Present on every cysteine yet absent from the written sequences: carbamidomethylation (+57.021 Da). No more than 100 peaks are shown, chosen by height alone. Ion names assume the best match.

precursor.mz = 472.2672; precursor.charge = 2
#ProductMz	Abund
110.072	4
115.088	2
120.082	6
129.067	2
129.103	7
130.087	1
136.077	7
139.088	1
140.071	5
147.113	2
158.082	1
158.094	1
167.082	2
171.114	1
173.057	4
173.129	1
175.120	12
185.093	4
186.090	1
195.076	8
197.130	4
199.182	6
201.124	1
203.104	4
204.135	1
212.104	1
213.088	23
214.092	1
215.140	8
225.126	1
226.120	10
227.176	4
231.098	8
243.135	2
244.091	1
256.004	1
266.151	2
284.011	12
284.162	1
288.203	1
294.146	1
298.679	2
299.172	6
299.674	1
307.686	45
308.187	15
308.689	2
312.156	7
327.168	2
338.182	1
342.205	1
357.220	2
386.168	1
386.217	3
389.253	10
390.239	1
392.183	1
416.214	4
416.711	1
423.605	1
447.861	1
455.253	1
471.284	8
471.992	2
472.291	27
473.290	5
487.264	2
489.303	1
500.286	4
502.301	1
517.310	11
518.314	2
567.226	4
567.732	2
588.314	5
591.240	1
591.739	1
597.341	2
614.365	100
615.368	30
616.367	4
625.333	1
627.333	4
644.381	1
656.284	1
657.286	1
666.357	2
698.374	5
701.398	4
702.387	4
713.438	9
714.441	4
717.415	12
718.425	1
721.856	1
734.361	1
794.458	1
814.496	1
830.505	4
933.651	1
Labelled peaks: 175.120 y1; 288.203 y2; 389.253 y3; 517.310 y4; 614.365 y5; 307.686 y5 2+; 713.438 y6; 357.220 y6 2+; 231.098 b2; 158.094 y1-NH3; 500.286 y4-NH3; 597.341 y5-NH3; 298.679 y5-H2O 2+; 299.172 y5-NH3 2+; 213.088 b2-H2O; 312.156 b3-H2O; 203.104 a2; 173.129 TV-CO internal; 197.130 VP internal; 201.124 TV internal; 215.140 TL internal; 226.120 PQ internal; 327.168 PQT internal; 214.092 b2-H2O isotope; 299.674 y5-NH3 2+ isotope; 308.187 y5 2+ isotope; 308.689 y5 2+ 2nd isotope; 518.314 y4 isotope; 615.368 y5 isotope; 616.367 y5 2nd isotope; 714.441 y6 isotope
Leading candidate: ETVPQTLR
Confidence in the match: 0.99
PTMs: none
Molecular formula: C40H70N12O14
Calculated mass: 942.5134 Da
Precursor mass error: +6.8 ppm
Cleavages seen: 6 of 7
Taxon: Homo sapiens

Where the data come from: The biological source of the sample is Homo sapiens. For digestion, trypsin was used. Ions fragmented via HCD.